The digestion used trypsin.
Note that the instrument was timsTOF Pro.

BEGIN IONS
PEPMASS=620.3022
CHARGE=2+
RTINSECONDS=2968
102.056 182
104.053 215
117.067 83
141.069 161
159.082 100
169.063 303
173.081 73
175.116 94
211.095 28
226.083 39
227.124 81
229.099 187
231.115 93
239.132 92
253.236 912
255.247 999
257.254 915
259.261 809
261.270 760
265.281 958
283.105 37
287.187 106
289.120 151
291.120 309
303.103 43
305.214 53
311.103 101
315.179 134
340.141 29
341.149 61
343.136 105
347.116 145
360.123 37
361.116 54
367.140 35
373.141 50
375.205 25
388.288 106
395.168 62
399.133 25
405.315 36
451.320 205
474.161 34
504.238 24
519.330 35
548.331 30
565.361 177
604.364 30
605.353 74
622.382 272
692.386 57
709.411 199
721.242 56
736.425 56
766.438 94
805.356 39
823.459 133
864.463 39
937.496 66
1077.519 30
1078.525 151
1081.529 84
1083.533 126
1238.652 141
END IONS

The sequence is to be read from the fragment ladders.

The neutral mass calculated from the precursor m/z 620.3022 and charge 2+ is 1238.590 Da.

y ions in order from the C-terminus, measured from water plus a proton (19.018):
y1 451.320: +432.302 = K(+304.21)
y2 565.361: +114.041 = N
y3 622.382: +57.021 = G
y4 709.411: +87.029 = S
y5 766.438: +57.027 = G
y6 823.459: +57.021 = G
y ion 937.496: +114.037 = tentatively N, or G + G
Intact peptide (MH+) less the final y ion: 302.10 = an unresolved gap

We read the b series from the N-terminus, starting from a proton (1.007):
b ion 303.103: +302.096 = an unresolved gap
b ion 360.123: +57.020 = G
b ion 474.161: +114.038 = tentatively N, or G + G

b 360.123 plus y 823.459 differs from the neutral mass plus two protons by 57.02 = G

Putting the steps together: [gap 302.096]GGGGSGNK[+304.2071]. This is not a full sequence.

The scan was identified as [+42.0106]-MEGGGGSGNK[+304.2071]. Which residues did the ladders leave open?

302.096 Da is [+42.0106]-ME, whose residues add up to 302.094.
The whole peptide comes to 1238.589 Da, against 1238.590 measured.

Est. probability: 99%
Peak labels:
mz,ion
451.320,y1
565.361,y2
622.382,y3
709.411,y4
766.438,y5
823.459,y6
937.496,y8
303.103,b2
360.123,b3
474.161,b5
548.331,y2-NH3
605.353,y3-NH3
692.386,y4-NH3
375.205,y5-NH3++
399.133,b4-H2O
102.056,imm(E)
104.053,imm(M)
305.214,tag ion